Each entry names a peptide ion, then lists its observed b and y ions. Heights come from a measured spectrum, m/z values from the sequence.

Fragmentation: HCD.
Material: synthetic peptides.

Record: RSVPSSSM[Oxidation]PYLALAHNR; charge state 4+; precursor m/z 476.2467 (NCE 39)
BEGIN PEAKS
* 175.119/457 = y1+
* 213.614/135 = y3++
* 220.634/49 = b4++
* 244.140/100 = b2+
* 249.133/132 = y4++
* 264.150/37 = b5++
* 289.162/224 = y2+
* 343.209/1000 = b3+
* 397.735/47 = y7++
* 401.210/47 = y10+++
* 426.221/325 = y3+
* 479.267/88 = y8++
* 497.258/527 = y4+
* 527.294/221 = b5+
* 527.793/94 = y9++
* 610.342/426 = y5+
* 614.326/209 = b6+
* 681.379/802 = y6+
* 701.358/165 = b7+
* 794.463/529 = y7+
* 957.526/216 = y8+
* 1054.579/156 = y9+
END PEAKS

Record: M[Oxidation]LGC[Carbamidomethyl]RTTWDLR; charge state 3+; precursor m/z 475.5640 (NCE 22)
BEGIN PEAKS
* 175.119/29 = y1+
* 261.127/116 = b2+
* 288.203/371 = y2+
* 368.167/13 = b6++
* 403.230/104 = y3+
* 418.691/43 = b7++
* 474.257/36 = y7++
* 511.731/14 = b8++
* 554.272/64 = y8++
* 569.244/162 = b9++
* 582.783/1000 = y9++
* 589.309/95 = y4+
* 639.325/215 = y10++
* 690.357/19 = y5+
* 836.375/20 = b7+
END PEAKS

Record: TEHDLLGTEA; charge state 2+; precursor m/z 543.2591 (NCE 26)
BEGIN PEAKS
* 219.098/388 = y2+
* 231.098/278 = b2+
* 320.145/128 = y3+
* 355.179/39 = b6++
* 368.156/83 = b3+
* 377.167/128 = y4+
* 383.690/15 = b7++
* 434.214/148 = b8++
* 483.183/220 = b4+
* 498.735/213 = b9++
* 596.267/625 = b5+
* 709.352/1000 = b6+
* 766.373/527 = b7+
* 855.421/20 = y8+
* 867.421/859 = b8+
* 996.463/185 = b9+
END PEAKS

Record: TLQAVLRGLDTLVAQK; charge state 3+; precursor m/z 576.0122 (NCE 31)
BEGIN PEAKS
* 147.113/152 = y1+
* 215.139/344 = b2+
* 275.171/25 = y2+
* 343.198/50 = b3+
* 346.208/65 = y3+
* 414.235/23 = b4+
* 420.259/70 = b8++
* 445.277/53 = y4+
* 534.314/28 = b10++
* 550.825/41 = y10++
* 607.367/112 = y11++
* 641.380/28 = b12++
* 656.901/145 = y12++
* 659.409/41 = y6+
* 692.420/424 = y13++
* 756.449/1000 = y14++
* 774.436/51 = y7+
* 839.510/87 = b8+
END PEAKS